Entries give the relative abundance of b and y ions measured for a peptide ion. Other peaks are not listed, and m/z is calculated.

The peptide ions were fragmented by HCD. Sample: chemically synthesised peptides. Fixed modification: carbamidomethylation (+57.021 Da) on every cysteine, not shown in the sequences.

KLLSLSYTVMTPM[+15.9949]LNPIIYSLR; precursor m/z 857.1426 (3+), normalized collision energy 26
175.119 6 y1
288.203 3 y2
355.270 4 b3
375.235 8 y3
431.263 16 y7²⁺
442.302 3 b4
488.285 4 y8²⁺
503.303 2 b9²⁺
538.298 22 y4
555.386 7 b5
619.347 10 b11²⁺
642.419 4 b6
651.382 21 y5
666.871 100 y11²⁺
667.873 30 b12²⁺
717.395 13 y12²⁺
764.466 6 y6
805.482 7 b7
854.954 3 b15²⁺
861.519 98 y7
906.529 13 b8
964.505 3 y16²⁺
975.562 38 y8
1005.598 28 b9
1088.646 21 y9
1136.638 26 b10
1235.682 6 y10
1237.686 54 b11
1332.734 44 y11
1334.739 12 b12
1433.782 6 y12
1594.858 3 b14
1708.901 5 b15

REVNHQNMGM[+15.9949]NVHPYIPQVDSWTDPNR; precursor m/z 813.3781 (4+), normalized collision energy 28
175.119 9 y1
318.664 5 b5²⁺
382.694 28 b6²⁺
386.215 100 y3
394.688 4 y6²⁺
439.715 23 b7²⁺
499.262 7 b4
501.242 19 y4
505.235 13 b8²⁺
521.902 16 b13³⁺
554.253 10 b14³⁺
602.289 53 y5
607.264 4 b10²⁺
608.607 49 b15³⁺
609.281 20 y10²⁺
636.321 22 b5
646.302 73 b16³⁺
657.807 50 y11²⁺
664.285 8 b11²⁺
678.653 6 b17³⁺
713.819 13 b12²⁺
721.339 37 b18³⁺
754.362 16 b19³⁺
764.380 5 b6
782.349 39 b13²⁺
788.369 26 y6
792.704 21 b20³⁺
821.715 6 b21³⁺
844.407 8 y14²⁺
875.401 41 y7
912.407 22 b15²⁺
968.949 72 b16²⁺
990.428 50 y8
1081.505 30 b18²⁺
1089.496 30 y9
1131.039 4 b19²⁺
1188.552 7 b20²⁺
1217.555 5 y10
1232.068 8 b21²⁺
1244.063 8 y21²⁺
1314.607 52 y11

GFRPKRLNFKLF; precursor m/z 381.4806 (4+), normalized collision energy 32
166.086 98 y1
181.103 10 b3²⁺
205.097 6 b2
248.154 2 b6³⁺
277.670 1 y4²⁺
279.170 14 y2
361.198 25 b3
371.727 10 b6²⁺
388.241 5 y9³⁺
407.265 6 y3
415.584 14 b10³⁺
428.269 16 b7²⁺
440.275 28 y10³⁺
453.279 31 b11³⁺
469.285 3 y7²⁺
485.291 51 b8²⁺
489.298 22 y11³⁺
533.332 2 y8²⁺
554.334 2 y4
558.825 35 b9²⁺
581.858 6 y9²⁺
586.346 15 b5
622.872 100 b10²⁺
659.909 7 y10²⁺
668.377 2 y5